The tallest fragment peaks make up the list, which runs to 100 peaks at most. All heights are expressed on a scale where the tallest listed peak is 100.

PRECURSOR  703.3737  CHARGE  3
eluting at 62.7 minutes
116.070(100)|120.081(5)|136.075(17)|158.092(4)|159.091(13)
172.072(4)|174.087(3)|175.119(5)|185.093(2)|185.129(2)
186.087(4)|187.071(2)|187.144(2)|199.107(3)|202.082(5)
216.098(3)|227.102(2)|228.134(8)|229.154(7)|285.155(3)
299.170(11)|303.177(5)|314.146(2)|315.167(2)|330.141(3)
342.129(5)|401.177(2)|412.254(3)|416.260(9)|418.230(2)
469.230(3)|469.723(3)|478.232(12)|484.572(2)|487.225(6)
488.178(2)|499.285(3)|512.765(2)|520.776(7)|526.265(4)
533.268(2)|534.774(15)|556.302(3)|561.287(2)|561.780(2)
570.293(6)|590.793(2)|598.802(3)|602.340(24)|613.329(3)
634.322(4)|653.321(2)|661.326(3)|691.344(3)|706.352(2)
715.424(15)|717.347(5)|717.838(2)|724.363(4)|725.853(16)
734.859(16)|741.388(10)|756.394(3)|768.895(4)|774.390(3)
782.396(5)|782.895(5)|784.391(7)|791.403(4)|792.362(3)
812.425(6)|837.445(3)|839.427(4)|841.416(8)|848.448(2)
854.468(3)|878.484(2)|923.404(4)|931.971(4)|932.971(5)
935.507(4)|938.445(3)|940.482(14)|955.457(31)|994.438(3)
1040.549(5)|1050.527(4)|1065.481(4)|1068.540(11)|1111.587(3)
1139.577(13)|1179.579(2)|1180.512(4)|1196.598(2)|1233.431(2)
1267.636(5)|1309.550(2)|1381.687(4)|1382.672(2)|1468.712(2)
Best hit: TNDRPSIGNLAGANSLLNALP
Conf.: high
Mods: none
Error: -1.4 ppm
Backbone bonds with an ion: 14 of 20
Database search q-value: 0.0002
Order not fixed by the main ion series: T1-N2, D3-R4, P5-I7, L17-A19
Fragment matches:
mz,ion
116.070,y1
158.092,int(AN-CO)
172.072,int(GN)
174.087,int(NS-CO)
185.093,int(PS)
185.129,int(LA)
186.087,int(AN)
202.082,int(NS)
216.098,b2
228.134,int(NL)
229.154,y2
285.155,int(IGN)
299.170,int(NLA)
314.146,int(AGAN)
315.167,int(NSL)
330.141,int(GANS)
412.254,int(LLNA)
469.230,b9-H2O^2
469.723,b9-NH3^2
478.232,b9^2
487.225,b4
526.265,b10-NH3^2
534.774,b10^2
561.287,b11-H2O^2
561.780,b11-NH3^2
570.293,b11^2
598.802,b12^2
634.322,b13^2
691.344,b14^2
725.853,b15-H2O^2
734.859,b15^2
756.394,a7
782.396,b16-H2O^2
782.895,b16-H2O^2+i
784.391,b7
791.403,b16^2
839.427,b17-NH3^2
841.416,b8
931.971,b19-NH3^2
940.482,b19^2
955.457,b9
1040.549,a10
1050.527,b10-H2O
1068.540,b10
1111.587,a11
1139.577,b11
1179.579,b12-NH3
1196.598,b12
1267.636,b13
1381.687,b14
1468.712,b15

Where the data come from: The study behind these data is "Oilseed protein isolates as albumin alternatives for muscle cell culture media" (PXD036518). Sample conditions: organism: Glycine max; material: soybean protein isolate; extract: alkaline extraction, acid precipitation, soluble at pH 7.2, ultrafiltration 3 kDa. Protease for the digest: trypsin. Instrument: Orbitrap Exploris 480, HCD.